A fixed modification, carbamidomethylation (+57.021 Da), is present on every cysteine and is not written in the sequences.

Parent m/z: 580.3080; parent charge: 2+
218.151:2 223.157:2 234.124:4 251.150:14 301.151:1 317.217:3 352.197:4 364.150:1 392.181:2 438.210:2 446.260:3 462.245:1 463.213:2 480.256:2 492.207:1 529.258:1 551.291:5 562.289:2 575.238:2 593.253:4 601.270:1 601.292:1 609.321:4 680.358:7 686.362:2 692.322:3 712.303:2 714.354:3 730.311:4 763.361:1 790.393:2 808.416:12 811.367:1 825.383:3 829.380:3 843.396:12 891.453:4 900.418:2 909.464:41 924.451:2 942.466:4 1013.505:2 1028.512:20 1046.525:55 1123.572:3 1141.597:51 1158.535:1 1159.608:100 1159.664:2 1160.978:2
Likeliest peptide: IHTQAYEVAK (very high)
PTMs: none
Chemical formula: C52H82N14O16
Share of listed intensity explained: 77%
Backbone bonds with an ion: 9 of 9
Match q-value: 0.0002
Taxon: Akkermansia muciniphila
Order not shown by the fragments: none
Annotated peaks: 1159.608 p, 1046.525 y_9, 909.464 y_8, 1028.512 y_9-18, 251.150 b_2, 808.416 y_7, 843.396 b_7, 680.358 y_6, 551.291 b_5, 942.466 b_8, 352.197 b_3, 891.453 y_8-18, 609.321 y_5, 317.217 y_3, 714.354 b_6, 825.383 b_7-18, 446.260 y_4, 218.151 y_2, 1013.505 b_9, 223.157 a_2, 480.256 b_4, 924.451 b_8-18, 392.181 YEV internal, 438.210 HTQA internal, 686.362 a_6, 492.207 QAYE internal, 364.150 AYE internal, 301.151 TQA internal, 462.245 b_4-18

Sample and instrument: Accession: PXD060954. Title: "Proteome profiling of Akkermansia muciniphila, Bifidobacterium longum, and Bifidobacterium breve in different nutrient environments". Species sampled: Akkermansia muciniphila ATCC BAA-835. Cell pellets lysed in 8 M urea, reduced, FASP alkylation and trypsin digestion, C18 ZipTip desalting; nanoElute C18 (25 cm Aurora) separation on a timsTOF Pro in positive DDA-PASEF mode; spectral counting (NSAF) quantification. Recorded for this sample: strain: ATCC BAA-835; treatment: monoculture; medium: BHI base medium; material: cell pellet; time: 24 h. The proteins had been digested by trypsin. The instrument used was timsTOF Pro.